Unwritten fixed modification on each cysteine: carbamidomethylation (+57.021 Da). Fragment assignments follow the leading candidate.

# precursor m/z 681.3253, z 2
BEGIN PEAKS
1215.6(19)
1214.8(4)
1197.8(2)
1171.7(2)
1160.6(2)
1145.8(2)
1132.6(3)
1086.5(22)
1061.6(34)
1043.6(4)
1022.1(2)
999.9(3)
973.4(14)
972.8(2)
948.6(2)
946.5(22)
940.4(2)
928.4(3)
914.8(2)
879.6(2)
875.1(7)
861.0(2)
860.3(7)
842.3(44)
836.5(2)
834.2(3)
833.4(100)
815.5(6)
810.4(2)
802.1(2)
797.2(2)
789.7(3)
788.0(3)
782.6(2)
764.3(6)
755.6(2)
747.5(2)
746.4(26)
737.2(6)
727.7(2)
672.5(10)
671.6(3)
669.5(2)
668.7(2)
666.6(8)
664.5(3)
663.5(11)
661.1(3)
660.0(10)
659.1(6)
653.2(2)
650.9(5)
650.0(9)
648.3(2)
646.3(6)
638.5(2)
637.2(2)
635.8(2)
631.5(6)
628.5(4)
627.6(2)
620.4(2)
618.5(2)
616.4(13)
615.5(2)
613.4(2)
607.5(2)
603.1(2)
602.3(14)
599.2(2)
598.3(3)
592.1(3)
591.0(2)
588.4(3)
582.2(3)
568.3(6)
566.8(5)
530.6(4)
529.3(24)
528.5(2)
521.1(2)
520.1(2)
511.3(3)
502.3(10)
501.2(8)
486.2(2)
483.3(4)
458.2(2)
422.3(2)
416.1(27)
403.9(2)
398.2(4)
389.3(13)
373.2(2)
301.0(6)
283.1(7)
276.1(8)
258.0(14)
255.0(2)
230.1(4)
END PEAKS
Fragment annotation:
y2 +EK 276.1
y3 +L 389.3
y4 +L 502.3
y5 +E 631.5
y6 +D 746.4
y7 +S 833.4
y8 +I 946.5
y9 +D 1061.6
y10 +A 1132.6
y10^2 566.8
y11^2 +A 602.3
b2 +(+43.01)-DA 230.1
b4 +AD 416.1
b5 +I 529.3
b6 +S 616.4
b8 +DE 860.3
b9 +L 973.4
b10 +L 1086.5
b11 +E 1215.6
y7-18 815.5
b3-18 283.1
b4-18 398.2
b5-18 511.3
b6-18 598.3
b8-18 842.3
a5 501.2
p-18^2 672.5
y6+i 747.5
Candidate: (+43.01)-DAADISDELLEK
Conf.: probable
Mods: carbamylation on the N-terminus
Molecular formula: C56H92N14O25
Precursor mass error: +0.2 ppm
Share of listed intensity explained: 66%
Bonds covered: 11 of 11
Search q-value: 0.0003

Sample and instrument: The origin of the sample is Bacillus subtilis subsp. subtilis str. 168. Conditions of this sample: strain: 168 trp+; material: cells; extract: Lys-C digest; method: LTQ Orbitrap Elite, CID. The technique used to fragment the peptides was CID. Fragments were measured at unit resolution, so match them within 0.5 m/z.